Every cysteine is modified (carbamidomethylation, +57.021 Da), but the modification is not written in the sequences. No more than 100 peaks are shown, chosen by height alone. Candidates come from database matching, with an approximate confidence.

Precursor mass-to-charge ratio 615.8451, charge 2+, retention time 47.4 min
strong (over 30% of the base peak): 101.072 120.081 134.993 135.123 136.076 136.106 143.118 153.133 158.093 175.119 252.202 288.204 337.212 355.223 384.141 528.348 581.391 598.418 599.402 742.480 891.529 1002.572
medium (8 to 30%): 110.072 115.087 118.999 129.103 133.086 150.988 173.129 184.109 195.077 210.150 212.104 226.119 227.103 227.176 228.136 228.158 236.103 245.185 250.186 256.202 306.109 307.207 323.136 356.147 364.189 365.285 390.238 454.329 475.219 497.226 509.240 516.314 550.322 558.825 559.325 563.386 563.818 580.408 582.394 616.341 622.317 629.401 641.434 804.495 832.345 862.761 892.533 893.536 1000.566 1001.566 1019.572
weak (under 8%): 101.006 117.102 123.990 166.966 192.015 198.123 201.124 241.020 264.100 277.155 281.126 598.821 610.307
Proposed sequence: NPQSYLYLVK[Label:13C(6)]
Reliability: very strong
Close rivals: none close
Chemical formula: C52[13C]6H89N13O16; Mass error: +0.4 ppm; Matched intensity: 32%; Bond coverage: 9 of 9; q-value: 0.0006; From protein: Unconventional myosin-Ic (Myo1c, Q9WTI7); Protein positions: 260-269; Taxon: Mus musculus
Annotation:
ion	m/z
y_1	153.133
y_2	252.202
y_3	365.285
y_4	528.348
y_5	641.434
y_6	804.495
y_7	891.529
y_9^2	558.825
b_2	212.104
y_1-H2O	135.123
y_1-NH3	136.106
b_2-NH3	195.077
b_3-NH3	323.136
a_2	184.109
internal SYL	364.189
internal LYL	390.238
imm(Q)	101.072
imm(Y)	136.076
y_9^2 13C	559.325
y_7 13C	892.533
y_7 13C2	893.536

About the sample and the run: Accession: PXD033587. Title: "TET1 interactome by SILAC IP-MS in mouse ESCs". Sample organism: Mus musculus. FLAG immunoprecipitation, SDS elution, SDS-PAGE with 5-7 gel slices per lane, trypsin digestion; nano reverse-phase C18 LC, LTQ-Orbitrap Velos with CID; SILAC light versus heavy (Lys6 or Lys8/Arg10) label swap. Conditions of this sample: material: embryonic stem cells; silac mix: Tet1 FLAG IP (light) vs empty vector IP (heavy). The proteins had been digested by trypsin. Tandem mass spectra were obtained on LTQ Orbitrap Velos by means of HCD fragmentation.